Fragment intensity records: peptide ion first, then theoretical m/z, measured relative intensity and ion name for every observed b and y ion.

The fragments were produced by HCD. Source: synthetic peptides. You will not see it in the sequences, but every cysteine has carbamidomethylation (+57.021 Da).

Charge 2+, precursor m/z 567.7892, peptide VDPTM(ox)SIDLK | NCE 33
(147.113,26%) (y1)
(215.103,26%) (b2)
(260.197,71%) (y2)
(375.224,10%) (y3)
(412.215,5%) (y7^2)
(460.742,100%) (y8^2)
(488.308,5%) (y4)
(518.255,9%) (y9^2)
(575.340,19%) (y5)
(722.375,25%) (y6)
(823.423,38%) (y7)
(920.476,39%) (y8)
(1035.503,6%) (y9)

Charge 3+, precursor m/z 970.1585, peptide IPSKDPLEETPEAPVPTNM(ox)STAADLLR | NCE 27
(175.119,3%) (y1)
(211.144,2%) (b2)
(288.203,2%) (y2)
(401.287,5%) (y3)
(516.314,2%) (y4)
(541.298,4%) (b5)
(554.277,3%) (y10^2)
(555.787,2%) (b10^2)
(587.351,2%) (y5)
(604.314,1%) (b11^2)
(604.801,2%) (y11^2)
(653.327,100%) (y12^2)
(658.388,3%) (y6)
(668.835,5%) (b12^2)
(702.861,1%) (y13^2)
(704.354,14%) (b13^2)
(751.388,17%) (y14^2)
(752.880,10%) (b14^2)
(759.436,3%) (y7)
(786.906,6%) (y15^2)
(802.414,11%) (b15^2)
(846.468,8%) (y8)
(880.477,3%) (b8)
(899.954,8%) (y17^2)
(901.465,3%) (b17^2)
(950.478,2%) (y18^2)
(993.503,4%) (y9)
(1009.520,4%) (b9)
(1107.546,4%) (y10)
(1110.568,14%) (b10)
(1208.594,2%) (y11)
(1305.647,38%) (y12)
(1336.663,3%) (b12)
(1404.715,2%) (y13)
(1407.700,11%) (b13)
(1501.768,9%) (y14)
(1603.821,12%) (b15)

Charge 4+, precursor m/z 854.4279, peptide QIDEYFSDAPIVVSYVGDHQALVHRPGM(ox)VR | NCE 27
(175.119,24%) (y1)
(242.150,29%) (b2)
(357.177,12%) (b3)
(486.219,24%) (b4)
(649.283,12%) (b5)
(708.886,12%) (y12^2)
(712.709,18%) (y19^3)
(766.399,12%) (y13^2)
(782.755,47%) (y21^3)
(794.910,53%) (y14^2)
(806.434,18%) (y22^3)
(844.444,35%) (y15^2)
(844.776,18%) (y23^3)
(873.787,18%) (y24^3)
(925.976,47%) (y16^2)
(969.492,100%) (y17^2)
(1019.026,65%) (y18^2)
(1068.560,35%) (y19^2)
(1069.447,18%) (b9)
(1125.102,12%) (y20^2)
(1173.629,59%) (y21^2)

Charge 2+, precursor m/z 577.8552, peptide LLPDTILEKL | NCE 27
(132.102,1%) (y1)
(227.175,15%) (b2)
(260.197,2%) (y2)
(389.239,1%) (y3)
(464.771,100%) (y8^2)
(502.324,3%) (y4)
(521.313,3%) (y9^2)
(540.303,2%) (b5)
(615.408,1%) (y5)
(716.455,4%) (y6)
(831.482,3%) (y7)
(928.535,58%) (y8)

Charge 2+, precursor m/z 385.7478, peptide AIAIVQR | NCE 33
(175.119,46%) (y1)
(185.128,30%) (b2)
(256.166,6%) (b3)
(303.178,7%) (y2)
(402.246,21%) (y3)
(515.330,24%) (y4)
(586.367,100%) (y5)
(699.451,2%) (y6)

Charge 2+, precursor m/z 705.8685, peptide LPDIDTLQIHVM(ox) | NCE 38
(166.053,17%) (y1)
(211.144,18%) (b2)
(265.122,30%) (y2)
(326.171,88%) (b3)
(402.181,100%) (y3)
(439.255,5%) (b4)
(515.265,26%) (y4)
(554.282,7%) (b5)
(573.811,2%) (b10^2)
(643.323,15%) (y5)
(649.326,7%) (y11^2)
(655.330,7%) (b6)
(756.407,12%) (y6)
(768.414,2%) (b7)
(857.455,16%) (y7)
(896.472,10%) (b8)
(972.482,24%) (y8)
(1009.556,2%) (b9)
(1085.566,8%) (y9)
(1200.593,14%) (y10)
(1297.646,2%) (y11)

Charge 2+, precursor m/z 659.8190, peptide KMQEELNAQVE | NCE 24
(148.060,29%) (y1)
(247.129,85%) (y2)
(260.143,3%) (b2)
(375.187,8%) (y3)
(388.201,9%) (b3)
(437.210,11%) (b7^2)
(446.225,4%) (y4)
(472.729,51%) (b8^2)
(517.244,8%) (b4)
(536.758,49%) (b9^2)
(560.267,4%) (y5)
(586.292,45%) (b10^2)
(646.286,13%) (b5)
(673.352,1%) (y6)
(759.371,21%) (b6)
(873.413,27%) (b7)
(944.451,26%) (b8)
(1072.509,100%) (b9)
(1171.578,12%) (b10)

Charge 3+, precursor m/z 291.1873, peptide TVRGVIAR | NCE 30
(175.119,77%) (y1)
(180.124,7%) (y3^2)
(246.156,89%) (y2)
(336.219,59%) (y6^2)
(357.224,9%) (b3)
(359.240,59%) (y3)
(385.753,100%) (y7^2)
(414.246,21%) (b4)
(513.314,21%) (b5)
(515.330,39%) (y5)